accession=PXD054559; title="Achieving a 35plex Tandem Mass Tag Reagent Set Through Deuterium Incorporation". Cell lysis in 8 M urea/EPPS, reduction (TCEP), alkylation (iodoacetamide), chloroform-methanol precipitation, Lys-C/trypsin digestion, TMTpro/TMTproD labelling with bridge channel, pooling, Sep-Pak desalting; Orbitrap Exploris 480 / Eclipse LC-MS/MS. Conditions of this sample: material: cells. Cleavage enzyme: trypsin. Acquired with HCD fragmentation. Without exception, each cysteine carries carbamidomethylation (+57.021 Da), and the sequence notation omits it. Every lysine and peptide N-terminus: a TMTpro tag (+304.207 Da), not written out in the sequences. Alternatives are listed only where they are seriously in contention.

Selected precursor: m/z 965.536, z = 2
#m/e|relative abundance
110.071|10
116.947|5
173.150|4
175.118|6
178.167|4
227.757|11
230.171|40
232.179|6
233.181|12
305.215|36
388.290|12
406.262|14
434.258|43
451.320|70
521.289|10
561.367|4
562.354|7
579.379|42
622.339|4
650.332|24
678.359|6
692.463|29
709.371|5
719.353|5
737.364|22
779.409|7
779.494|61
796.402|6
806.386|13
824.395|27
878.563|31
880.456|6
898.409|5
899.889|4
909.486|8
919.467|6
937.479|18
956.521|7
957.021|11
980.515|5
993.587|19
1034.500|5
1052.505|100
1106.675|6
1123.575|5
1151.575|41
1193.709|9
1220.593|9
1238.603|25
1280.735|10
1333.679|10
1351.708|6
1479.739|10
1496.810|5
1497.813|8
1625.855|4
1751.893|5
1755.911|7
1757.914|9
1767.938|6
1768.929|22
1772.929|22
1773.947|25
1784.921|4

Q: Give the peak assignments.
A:
305.215 → whole tag
406.262 → a1+
434.258 → b1+
451.320 → y1+
521.289 → b2+
561.367 → y2-H2O+
562.354 → y2-NH3+
579.379 → y2+
622.339 → a3+
650.332 → b3+
692.463 → y3+
709.371 → a4+
719.353 → b4-H2O+
737.364 → b4+
779.494 → y4+
796.402 → a5+
806.386 → b5-H2O+
824.395 → b5+
878.563 → y5+
909.486 → a6+
919.467 → b6-H2O+
937.479 → b6+
956.521 → precursor-H2O++
957.021 → precursor-NH3++
993.587 → y6+
1034.500 → b7-H2O+
1052.505 → b7+
1106.675 → y7+
1123.575 → a8+
1151.575 → b8+
1193.709 → y8+
1220.593 → b9-H2O+
1238.603 → b9+
1280.735 → y9+
1333.679 → b10-H2O+
1479.739 → b11+
1496.810 → y11+
1497.813 → y11+ iso1

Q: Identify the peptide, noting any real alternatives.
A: ESESSLDVSLQK
Certainty: 99%
Also possible: none